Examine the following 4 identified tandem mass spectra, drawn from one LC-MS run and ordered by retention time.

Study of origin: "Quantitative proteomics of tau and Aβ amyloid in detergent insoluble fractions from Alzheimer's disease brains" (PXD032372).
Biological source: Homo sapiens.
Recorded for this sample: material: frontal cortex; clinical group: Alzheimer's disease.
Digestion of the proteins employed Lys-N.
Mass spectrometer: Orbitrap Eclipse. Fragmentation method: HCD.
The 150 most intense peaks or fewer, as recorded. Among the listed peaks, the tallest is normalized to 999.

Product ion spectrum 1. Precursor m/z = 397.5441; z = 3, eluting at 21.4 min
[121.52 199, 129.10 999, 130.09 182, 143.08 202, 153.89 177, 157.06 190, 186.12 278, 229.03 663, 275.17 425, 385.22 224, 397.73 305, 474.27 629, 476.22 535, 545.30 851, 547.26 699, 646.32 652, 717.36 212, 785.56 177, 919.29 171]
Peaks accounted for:
m/z 143.08: AA internal
m/z 186.12: GK internal
m/z 275.17: y3+
m/z 385.22: y4-H2O+
m/z 474.27: y5+
m/z 476.22: b4+
m/z 545.30: y6+
m/z 547.26: b5+
m/z 646.32: b6+
m/z 717.36: b7+
Match: KAM[+15.9949]EAVAAQGKA
Conf.: 0.90
Other contenders: none in contention
Calculated monoisotopic mass: 1189.6125 Da
Matched intensity: 61%
Stretches of unproven order: K1-E4, A8-Q9, G10-A12

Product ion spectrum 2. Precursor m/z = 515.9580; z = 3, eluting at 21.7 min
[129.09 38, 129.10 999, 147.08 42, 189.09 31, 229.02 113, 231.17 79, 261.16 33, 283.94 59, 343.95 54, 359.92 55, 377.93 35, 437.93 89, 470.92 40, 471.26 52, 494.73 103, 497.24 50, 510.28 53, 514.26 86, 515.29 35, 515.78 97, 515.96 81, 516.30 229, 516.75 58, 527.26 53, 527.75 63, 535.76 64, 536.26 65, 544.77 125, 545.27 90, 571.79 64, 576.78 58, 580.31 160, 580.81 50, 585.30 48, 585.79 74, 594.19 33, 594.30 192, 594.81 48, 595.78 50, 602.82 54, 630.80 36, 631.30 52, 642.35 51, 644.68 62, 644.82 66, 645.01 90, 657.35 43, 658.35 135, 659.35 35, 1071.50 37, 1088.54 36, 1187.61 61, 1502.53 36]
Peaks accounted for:
m/z 231.17: y2+
m/z 497.24: b5-NH3+
m/z 510.28: precursor-NH3+++
m/z 514.26: b5+
m/z 515.96: precursor+++
m/z 535.76: b11-H2O++
m/z 536.26: b11-NH3++
m/z 544.77: b11++
m/z 545.27: b11++ isotope
m/z 585.30: b12-H2O++
m/z 585.79: b12-NH3++
m/z 594.30: b12++
m/z 594.81: b12++ isotope
m/z 642.35: b6+
m/z 658.35: b13++
m/z 1071.50: b11-NH3+
m/z 1088.54: b11+
m/z 1187.61: b12+
Match: KANAEKTSGSNVKIV
Conf.: 0.90
Other contenders: none in contention
Calculated monoisotopic mass: 1544.8522 Da
Matched intensity: 30%
Source protein: ATP synthase F(1) complex subunit epsilon, mitochondrial (ATP5F1E, P56381)
Stretches of unproven order: K1-E5, T7-N11, I14-V15

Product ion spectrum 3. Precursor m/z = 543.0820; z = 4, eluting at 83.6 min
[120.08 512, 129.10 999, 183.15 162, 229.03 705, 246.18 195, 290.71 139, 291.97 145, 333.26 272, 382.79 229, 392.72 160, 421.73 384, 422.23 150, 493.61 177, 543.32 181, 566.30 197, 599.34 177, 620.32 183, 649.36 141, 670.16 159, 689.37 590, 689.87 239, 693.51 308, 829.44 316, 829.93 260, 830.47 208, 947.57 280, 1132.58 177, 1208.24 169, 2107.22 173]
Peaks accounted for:
m/z 120.08: immonium F
m/z 129.10: b2++
m/z 246.18: y2+
m/z 290.71: b5++
m/z 689.37: y12++
m/z 689.87: y12++ isotope
m/z 693.51: b6+
m/z 947.57: y8+
Match: KKLLPLVSDEVFIRDVAKV
Conf.: 0.90
Other contenders: none in contention
Calculated monoisotopic mass: 2168.2933 Da
Matched intensity: 41%
Source protein: Glycogen phosphorylase, brain form (PYGB, P11216)
Stretches of unproven order: L3-P5, S8-V11, F12-A17, K18-V19

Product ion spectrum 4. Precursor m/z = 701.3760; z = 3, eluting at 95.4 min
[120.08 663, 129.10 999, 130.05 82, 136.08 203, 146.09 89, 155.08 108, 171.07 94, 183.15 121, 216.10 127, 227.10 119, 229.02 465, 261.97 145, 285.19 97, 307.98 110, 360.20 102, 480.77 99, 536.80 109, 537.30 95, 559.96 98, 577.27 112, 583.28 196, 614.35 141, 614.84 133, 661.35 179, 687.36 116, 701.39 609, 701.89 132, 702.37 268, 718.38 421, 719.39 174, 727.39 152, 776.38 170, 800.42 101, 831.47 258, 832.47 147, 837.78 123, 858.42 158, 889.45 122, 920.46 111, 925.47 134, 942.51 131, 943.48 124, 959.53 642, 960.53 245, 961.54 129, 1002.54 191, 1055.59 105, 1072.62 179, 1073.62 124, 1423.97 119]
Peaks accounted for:
m/z 120.08: immonium F
m/z 536.80: b10++
m/z 614.84: b12++
m/z 661.35: b6+
m/z 718.38: b7+
m/z 719.39: b7+ isotope
m/z 831.47: b8+
m/z 832.47: b8+ isotope
m/z 942.51: b9-NH3+
m/z 959.53: b9+
m/z 960.53: b9+ isotope
m/z 961.54: b9+ 2nd isotope
m/z 1055.59: b10-NH3+
m/z 1072.62: b10+
m/z 1073.62: b10+ isotope
Match: KFTANVGIQIVGDDLTVTNP
Conf.: 0.90
Other contenders: none in contention
Calculated monoisotopic mass: 2101.1055 Da
Matched intensity: 37%
Source protein: Gamma-enolase (ENO2, P09104)
Stretches of unproven order: K1-V6, V11-G12, D13-P20